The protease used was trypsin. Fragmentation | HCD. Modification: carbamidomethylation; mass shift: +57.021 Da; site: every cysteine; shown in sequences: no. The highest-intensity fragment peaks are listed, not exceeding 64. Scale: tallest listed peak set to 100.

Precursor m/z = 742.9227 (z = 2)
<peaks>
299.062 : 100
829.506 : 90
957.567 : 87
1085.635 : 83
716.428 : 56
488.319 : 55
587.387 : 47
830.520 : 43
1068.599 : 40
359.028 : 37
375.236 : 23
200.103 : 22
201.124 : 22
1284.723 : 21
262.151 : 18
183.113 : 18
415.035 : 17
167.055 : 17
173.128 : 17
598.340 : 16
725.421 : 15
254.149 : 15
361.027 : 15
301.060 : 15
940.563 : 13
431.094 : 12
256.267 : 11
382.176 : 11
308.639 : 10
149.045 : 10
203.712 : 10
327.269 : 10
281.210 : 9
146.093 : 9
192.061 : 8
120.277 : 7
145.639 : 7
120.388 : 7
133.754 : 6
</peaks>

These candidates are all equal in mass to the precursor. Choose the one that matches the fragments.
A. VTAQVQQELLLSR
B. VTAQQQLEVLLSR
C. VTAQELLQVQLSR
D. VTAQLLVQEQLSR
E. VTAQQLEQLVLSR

Selected: B, VTAQQQLEVLLSR.

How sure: very strong, 99%
Peak labels:
829.506: y7
957.567: y8
1085.635: y9
716.428: y6
488.319: y4
587.387: y5
1068.599: y9-NH3
375.236: y3
200.103: internal AQ
201.124: b2
1284.723: y11
262.151: y2
183.113: b2-H2O
173.128: a2
598.340: y10-H2O++
254.149: b3-H2O